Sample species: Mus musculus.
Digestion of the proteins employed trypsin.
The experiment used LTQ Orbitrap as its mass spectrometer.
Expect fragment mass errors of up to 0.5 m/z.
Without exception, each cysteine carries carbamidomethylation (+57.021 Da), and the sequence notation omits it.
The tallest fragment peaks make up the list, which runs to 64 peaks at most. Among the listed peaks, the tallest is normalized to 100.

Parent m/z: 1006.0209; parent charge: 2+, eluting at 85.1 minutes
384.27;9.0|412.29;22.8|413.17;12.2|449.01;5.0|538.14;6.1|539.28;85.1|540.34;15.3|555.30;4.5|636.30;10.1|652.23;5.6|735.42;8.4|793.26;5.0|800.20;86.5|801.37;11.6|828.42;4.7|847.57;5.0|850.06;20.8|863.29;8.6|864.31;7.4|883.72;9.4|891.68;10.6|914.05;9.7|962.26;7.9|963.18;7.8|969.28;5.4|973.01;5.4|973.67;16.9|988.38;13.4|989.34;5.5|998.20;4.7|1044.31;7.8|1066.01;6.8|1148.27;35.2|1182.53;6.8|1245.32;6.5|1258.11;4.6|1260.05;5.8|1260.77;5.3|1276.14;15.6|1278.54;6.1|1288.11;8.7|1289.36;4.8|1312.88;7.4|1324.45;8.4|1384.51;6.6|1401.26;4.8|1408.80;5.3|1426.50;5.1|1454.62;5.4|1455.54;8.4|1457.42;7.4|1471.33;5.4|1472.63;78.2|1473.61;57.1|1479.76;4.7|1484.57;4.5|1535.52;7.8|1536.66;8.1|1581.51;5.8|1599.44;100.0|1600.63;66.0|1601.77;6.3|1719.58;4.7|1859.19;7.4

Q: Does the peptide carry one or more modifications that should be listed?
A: Reportable modification: yes; oxidation on M13 and a heavy SILAC label on K18.

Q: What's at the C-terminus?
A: K = lysine.

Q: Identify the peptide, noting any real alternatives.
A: AIGAVPLIQGEYM(ox)IPCEK(+6) (confidence 0.99)

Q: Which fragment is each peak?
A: 539.28 [y4], 652.23 [y5], 962.26 [y7], 1148.27 [y9], 1276.14 [y10], 1599.44 [y13], 800.20 [y13(2+)], 850.06 [y14(2+)], 914.05 [y16(2+)], 412.29 [b5], 735.42 [b8], 863.29 [b9], 1472.63 [b14], 1484.57 [y12-H2O], 1581.51 [y13-H2O], 1454.62 [b14-H2O], 1455.54 [b14-NH3], 384.27 [a5], 540.34 [y4+i], 1473.61 [b14+i], 1600.63 [y13+i]

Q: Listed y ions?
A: y4, y5, y7, y9, y10, y13, y14 and y16.